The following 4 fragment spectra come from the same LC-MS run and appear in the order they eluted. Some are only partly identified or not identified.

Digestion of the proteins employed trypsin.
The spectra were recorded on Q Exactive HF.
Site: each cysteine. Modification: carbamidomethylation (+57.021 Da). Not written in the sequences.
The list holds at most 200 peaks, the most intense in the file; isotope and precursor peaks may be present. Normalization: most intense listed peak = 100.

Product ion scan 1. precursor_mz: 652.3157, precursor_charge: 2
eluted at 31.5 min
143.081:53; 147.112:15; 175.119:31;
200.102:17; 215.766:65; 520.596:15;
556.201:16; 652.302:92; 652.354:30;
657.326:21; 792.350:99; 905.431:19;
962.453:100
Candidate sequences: {"AAAQGISNEDATR": "fairly confident, 90%"}
Marked peaks: 175.12 is y1; 792.35 is y7; 905.43 is y8; 962.45 is y9; 143.08 is b2; 200.10 is internal AQ

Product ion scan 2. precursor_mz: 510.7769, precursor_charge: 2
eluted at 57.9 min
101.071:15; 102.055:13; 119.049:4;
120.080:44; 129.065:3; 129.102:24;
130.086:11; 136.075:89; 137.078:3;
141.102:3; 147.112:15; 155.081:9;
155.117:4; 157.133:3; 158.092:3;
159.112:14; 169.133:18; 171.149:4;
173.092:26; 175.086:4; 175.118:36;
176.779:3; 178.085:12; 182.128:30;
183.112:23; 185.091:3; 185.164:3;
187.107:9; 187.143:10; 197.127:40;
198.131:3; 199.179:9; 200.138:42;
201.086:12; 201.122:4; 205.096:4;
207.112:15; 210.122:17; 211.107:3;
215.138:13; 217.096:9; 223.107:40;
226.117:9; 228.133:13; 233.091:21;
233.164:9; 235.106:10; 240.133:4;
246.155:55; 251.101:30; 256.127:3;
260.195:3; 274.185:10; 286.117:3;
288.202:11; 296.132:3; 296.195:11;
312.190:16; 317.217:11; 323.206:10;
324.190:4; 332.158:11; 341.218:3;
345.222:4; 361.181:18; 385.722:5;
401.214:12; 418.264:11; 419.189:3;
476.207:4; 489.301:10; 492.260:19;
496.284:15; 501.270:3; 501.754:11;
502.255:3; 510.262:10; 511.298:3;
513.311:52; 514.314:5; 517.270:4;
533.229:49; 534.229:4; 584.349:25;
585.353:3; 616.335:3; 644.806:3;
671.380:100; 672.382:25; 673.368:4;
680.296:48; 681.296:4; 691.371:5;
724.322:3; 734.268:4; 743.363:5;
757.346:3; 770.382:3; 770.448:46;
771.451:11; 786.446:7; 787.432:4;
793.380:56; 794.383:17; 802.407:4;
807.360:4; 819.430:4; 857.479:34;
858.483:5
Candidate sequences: {"YSVSAPQIR": "confident, 99%"}
Marked peaks: 175.12 is y1; 288.20 is y2; 513.31 is y4; 584.35 is y5; 671.38 is y6; 770.45 is y7; 857.48 is y8; 251.10 is b2; 158.09 is y1-NH3; 496.28 is y4-NH3; 233.09 is b2-H2O; 332.16 is b3-H2O; 419.19 is b4-H2O; 223.11 is a2; 256.13 is internal SAP; 101.07 is imm(Q); 136.08 is imm(Y); 137.08 is imm(Y) M+1; 514.31 is y4 M+1; 585.35 is y5 M+1; 672.38 is y6 M+1; 771.45 is y7 M+1; 858.48 is y8 M+1

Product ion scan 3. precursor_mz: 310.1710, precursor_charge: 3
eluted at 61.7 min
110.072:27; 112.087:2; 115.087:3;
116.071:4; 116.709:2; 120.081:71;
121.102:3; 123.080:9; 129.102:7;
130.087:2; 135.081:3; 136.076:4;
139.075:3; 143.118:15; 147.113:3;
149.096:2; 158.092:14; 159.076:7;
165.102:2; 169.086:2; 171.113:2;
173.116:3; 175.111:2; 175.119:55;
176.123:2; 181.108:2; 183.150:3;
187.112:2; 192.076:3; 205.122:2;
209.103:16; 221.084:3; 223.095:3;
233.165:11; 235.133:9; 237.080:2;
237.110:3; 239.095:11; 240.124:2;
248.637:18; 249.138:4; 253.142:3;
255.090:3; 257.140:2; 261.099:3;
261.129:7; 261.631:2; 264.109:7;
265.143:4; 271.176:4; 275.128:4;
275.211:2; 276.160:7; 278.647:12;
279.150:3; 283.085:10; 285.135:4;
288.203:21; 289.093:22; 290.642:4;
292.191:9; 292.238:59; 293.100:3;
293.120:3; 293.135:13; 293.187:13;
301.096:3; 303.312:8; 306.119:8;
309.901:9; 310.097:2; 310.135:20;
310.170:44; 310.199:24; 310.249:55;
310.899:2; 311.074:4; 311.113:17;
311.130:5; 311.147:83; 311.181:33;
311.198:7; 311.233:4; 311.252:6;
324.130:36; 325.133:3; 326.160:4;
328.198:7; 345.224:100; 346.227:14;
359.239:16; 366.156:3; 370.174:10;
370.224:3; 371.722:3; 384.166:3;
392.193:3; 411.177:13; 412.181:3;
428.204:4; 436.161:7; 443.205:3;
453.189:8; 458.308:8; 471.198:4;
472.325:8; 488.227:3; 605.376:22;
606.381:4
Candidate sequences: {"DAHFIGIR": "leaning, 65%", "DAHFIGLR": "doubtful, 30%"}
Marked peaks for the first candidate: 175.12 is y1; 288.20 is y2; 345.22 is y3; 173.12 is y3++; 458.31 is y4; 605.38 is y5; 371.72 is y6++; 324.13 is b3; 471.20 is b4; 158.09 is y1-NH3; 271.18 is y2-NH3; 328.20 is y3-NH3; 306.12 is b3-H2O; 453.19 is b4-H2O; 159.08 is a2; 443.21 is a4; 310.17 is prec+++; 143.12 is internal IG-CO; 171.11 is internal IG; 181.11 is internal AH-CO; 209.10 is internal AH; 257.14 is internal HF-CO; 285.14 is internal HF; 110.07 is imm(H); 112.09 is imm(R-NH3); 120.08 is imm(F); 176.12 is y1 M+1; 325.13 is b3 M+1; 346.23 is y3 M+1; 606.38 is y5 M+1

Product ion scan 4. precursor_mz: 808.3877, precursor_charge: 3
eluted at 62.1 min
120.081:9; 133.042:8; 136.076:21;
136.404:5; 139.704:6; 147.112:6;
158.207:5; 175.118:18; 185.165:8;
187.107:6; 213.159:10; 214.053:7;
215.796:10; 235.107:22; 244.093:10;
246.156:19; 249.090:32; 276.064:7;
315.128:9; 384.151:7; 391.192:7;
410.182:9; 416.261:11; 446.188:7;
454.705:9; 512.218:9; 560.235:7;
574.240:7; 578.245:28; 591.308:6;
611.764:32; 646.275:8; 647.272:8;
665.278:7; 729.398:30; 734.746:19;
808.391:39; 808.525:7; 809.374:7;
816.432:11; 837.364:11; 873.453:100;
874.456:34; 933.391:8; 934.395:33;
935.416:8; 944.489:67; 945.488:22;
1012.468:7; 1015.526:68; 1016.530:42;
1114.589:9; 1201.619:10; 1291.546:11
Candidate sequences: {"TM[Oxidation]TEVSTAADQASVAAGSGQQGLAR": "confident, 99%"}
Marked peaks: 175.12 is y1; 246.16 is y2; 416.26 is y4; 729.40 is y7; 816.43 is y8; 873.45 is y9; 944.49 is y10; 1015.53 is y11; 1114.59 is y12; 1201.62 is y13; 249.09 is b2; 578.25 is b5; 665.28 is b6; 837.36 is b8; 560.24 is b5-H2O; 647.27 is b6-H2O; 1291.55 is b13-H2O; 809.37 is a8; 187.11 is internal VS; 244.09 is internal DQ; 315.13 is internal ADQ; 874.46 is y9 M+1; 945.49 is y10 M+1; 1016.53 is y11 M+1